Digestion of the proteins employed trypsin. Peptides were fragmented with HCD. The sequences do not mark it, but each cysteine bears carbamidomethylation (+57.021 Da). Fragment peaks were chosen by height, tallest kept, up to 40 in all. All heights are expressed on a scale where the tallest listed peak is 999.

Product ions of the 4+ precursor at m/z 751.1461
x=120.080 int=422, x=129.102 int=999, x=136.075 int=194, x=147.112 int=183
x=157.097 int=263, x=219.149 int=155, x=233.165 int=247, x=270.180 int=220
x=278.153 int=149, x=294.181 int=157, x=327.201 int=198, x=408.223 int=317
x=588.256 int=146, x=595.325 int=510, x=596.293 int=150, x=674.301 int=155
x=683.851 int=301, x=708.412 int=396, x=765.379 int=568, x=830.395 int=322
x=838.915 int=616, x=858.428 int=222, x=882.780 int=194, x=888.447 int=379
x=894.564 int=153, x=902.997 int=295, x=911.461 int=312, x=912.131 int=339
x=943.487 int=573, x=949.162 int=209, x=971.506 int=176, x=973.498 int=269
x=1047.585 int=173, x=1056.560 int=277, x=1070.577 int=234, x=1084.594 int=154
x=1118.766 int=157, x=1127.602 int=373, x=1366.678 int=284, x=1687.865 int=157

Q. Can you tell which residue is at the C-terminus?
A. Lysine, K.

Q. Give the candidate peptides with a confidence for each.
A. [Carbamyl]-IISSDRDLLAVVFYGTEKDKNSVNFK [confident, 99%]

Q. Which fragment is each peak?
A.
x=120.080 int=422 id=immonium F, x=129.102 int=999 id=a1, x=136.075 int=194 id=immonium Y, x=147.112 int=183 id=y1
x=157.097 int=263 id=b1, x=219.149 int=155 id=?, x=233.165 int=247 id=?, x=270.180 int=220 id=b2
x=278.153 int=149 id=?, x=294.181 int=157 id=y2, x=327.201 int=198 id=?, x=408.223 int=317 id=y3
x=588.256 int=146 id=?, x=595.325 int=510 id=?, x=596.293 int=150 id=y10-NH3^2, x=674.301 int=155 id=?
x=683.851 int=301 id=y12^2, x=708.412 int=396 id=?, x=765.379 int=568 id=y13^2, x=830.395 int=322 id=b7
x=838.915 int=616 id=y14^2, x=858.428 int=222 id=?, x=882.780 int=194 id=?, x=888.447 int=379 id=y15^2
x=894.564 int=153 id=?, x=902.997 int=295 id=?, x=911.461 int=312 id=y24^3, x=912.131 int=339 id=?
x=943.487 int=573 id=b8, x=949.162 int=209 id=y25^3, x=971.506 int=176 id=?, x=973.498 int=269 id=y17^2
x=1047.585 int=173 id=?, x=1056.560 int=277 id=b9, x=1070.577 int=234 id=?, x=1084.594 int=154 id=?
x=1118.766 int=157 id=?, x=1127.602 int=373 id=b10, x=1366.678 int=284 id=y12, x=1687.865 int=157 id=?

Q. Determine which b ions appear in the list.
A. b1, b2, b7, b8, b9 and b10.

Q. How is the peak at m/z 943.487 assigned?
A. Identity of m/z 943.487: b8 - the first 8 residues (IISSDRDL), charge 1+.